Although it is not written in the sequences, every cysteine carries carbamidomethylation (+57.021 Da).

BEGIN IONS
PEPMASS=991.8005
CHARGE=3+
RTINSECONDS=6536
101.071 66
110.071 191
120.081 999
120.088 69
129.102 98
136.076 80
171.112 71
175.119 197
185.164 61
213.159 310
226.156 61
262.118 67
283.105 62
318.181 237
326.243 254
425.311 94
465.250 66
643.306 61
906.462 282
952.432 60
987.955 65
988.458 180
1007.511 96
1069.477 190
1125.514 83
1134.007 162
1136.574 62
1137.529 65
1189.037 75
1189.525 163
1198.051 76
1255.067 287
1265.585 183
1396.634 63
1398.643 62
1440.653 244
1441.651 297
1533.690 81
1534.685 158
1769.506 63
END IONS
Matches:
1) IGFFNQQ(deam)YAEQLHMEETPTEYLQR [0.45]
2) IGFFNQQYAEQLHMEETPTEYLQR selected as M+1 [0.30]
3) IGFFNQ(deam)QYAEQLHMEETPTEYLQR [0.05]
4) none of these [0.20]
Protein: ATP-binding cassette sub-family F member 1 (Abcf1, Q6P542)
Ions assigned (top candidate):
y1	175.119
y7	906.462
y8	1007.511
y9	1136.574
y10	1265.585
y11	1396.634
y12	1533.690
y15^2	952.432
y16^2	987.955
y17^2	1069.477
y18^2	1134.007
y20^2	1255.067
b2	171.112
b3	318.181
b4	465.250
b12	1440.653
b20^2	1198.051
y18-NH3^2	1125.514
b20-H2O^2	1189.037
b20-NH3^2	1189.525
internal FN	262.118
immonium Q	101.071
immonium H	110.071
immonium F	120.081
immonium Y	136.076
b12 isotope	1441.651

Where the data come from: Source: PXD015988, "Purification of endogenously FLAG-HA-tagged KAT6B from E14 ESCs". The specimen is from Mus musculus. The sample: strain: E14 embryonic stem cells; material: nuclear extract; genotype: endogenous N-terminal FLAG-HA-tagged Kat6b; treatment: FLAG affinity purification, bait KAT6B; extract: anti-FLAG pull-down eluate, in-gel trypsin digest. The proteins underwent trypsin digestion. MS/MS on Orbitrap Fusion Lumos, fragmentation by HCD.